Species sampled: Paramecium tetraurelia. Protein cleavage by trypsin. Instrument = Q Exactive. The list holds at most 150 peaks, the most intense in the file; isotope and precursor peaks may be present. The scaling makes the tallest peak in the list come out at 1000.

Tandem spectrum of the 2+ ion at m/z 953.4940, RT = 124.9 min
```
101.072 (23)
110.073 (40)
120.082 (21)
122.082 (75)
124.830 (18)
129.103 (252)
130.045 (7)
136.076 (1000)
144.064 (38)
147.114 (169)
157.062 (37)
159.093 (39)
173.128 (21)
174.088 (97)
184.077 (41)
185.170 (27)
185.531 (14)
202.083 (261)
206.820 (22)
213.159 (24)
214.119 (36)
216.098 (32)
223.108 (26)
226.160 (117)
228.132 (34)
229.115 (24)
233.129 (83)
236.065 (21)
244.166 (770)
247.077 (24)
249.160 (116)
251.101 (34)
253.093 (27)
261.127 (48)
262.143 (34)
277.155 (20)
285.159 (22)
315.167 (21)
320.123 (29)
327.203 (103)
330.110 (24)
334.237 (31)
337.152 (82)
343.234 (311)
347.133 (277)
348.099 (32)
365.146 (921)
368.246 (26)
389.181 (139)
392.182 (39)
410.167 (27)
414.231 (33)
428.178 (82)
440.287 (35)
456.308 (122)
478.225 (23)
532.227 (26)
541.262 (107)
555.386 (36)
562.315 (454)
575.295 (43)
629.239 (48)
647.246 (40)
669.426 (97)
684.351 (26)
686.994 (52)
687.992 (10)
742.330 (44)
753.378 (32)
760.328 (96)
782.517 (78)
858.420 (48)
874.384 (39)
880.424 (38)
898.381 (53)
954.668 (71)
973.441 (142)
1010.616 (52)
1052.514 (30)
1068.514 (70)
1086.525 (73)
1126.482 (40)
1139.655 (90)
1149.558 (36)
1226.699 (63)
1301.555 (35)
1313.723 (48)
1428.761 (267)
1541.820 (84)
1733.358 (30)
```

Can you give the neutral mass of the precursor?
Take the m/z, subtract 1.00728, multiply what remains by 2, and you get 1904.973 Da.

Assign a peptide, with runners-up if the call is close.
1. NSYIDSSEDLLNVIVPK, confident

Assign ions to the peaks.
y1-H2O+ 129.103, Imm-Y 136.076, y1+ 147.114, a2+ 174.088, b2+ 202.083, int(VI) 213.159, int(NV) 214.119, int(SY-CO) 223.108, int(LN) 228.132, y2+ 244.166, int(YI-CO) 249.160, int(SY) 251.101, int(YI) 277.155, int(LNV) 327.203, a3+ 337.152, y3+ 343.234, b3-H2O+ 347.133, b3+ 365.146, int(YID) 392.182, int(LLNV) 440.287, b4+ 478.225, y5+ 555.386, y6+ 669.426, y7+ 782.517, y9+ 1010.616, y10+ 1139.655, y11+ 1226.699, y12+ 1313.723, y13+ 1428.761, y14+ 1541.820